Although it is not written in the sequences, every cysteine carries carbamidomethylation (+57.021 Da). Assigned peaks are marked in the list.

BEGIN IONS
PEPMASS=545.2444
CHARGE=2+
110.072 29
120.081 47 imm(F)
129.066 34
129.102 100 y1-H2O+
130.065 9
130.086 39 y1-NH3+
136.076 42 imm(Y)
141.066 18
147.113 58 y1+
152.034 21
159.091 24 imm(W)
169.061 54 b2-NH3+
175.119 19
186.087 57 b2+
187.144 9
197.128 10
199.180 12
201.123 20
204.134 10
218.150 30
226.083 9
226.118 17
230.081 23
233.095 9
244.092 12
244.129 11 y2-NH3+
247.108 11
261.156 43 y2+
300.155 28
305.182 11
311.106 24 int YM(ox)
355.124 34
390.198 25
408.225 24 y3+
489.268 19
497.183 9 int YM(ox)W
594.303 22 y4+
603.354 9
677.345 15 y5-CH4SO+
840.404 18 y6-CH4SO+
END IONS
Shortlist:
- GQYM(ox)WFNK	high
Modifications: oxidation on M4
Formula: C51H68N12O13S
Calculated monoisotopic mass: 1088.4750 Da
Backbone bonds with an ion: 5 of 7
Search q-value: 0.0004
Precursor neutral mass: 1088.474 Da

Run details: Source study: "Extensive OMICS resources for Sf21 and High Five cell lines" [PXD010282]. Organisms in this study: Spodoptera frugiperda and Trichoplusia ni. The sample: strain: Sf21; material: cells; extract: tryptic peptides, high pH reversed-phase prefractionated; method: MaxQuant Andromeda peak list, HCD FTMS. Digestion was done with trypsin. Fragment peaks have been charge-reduced to 1+ wherever their charge could be determined.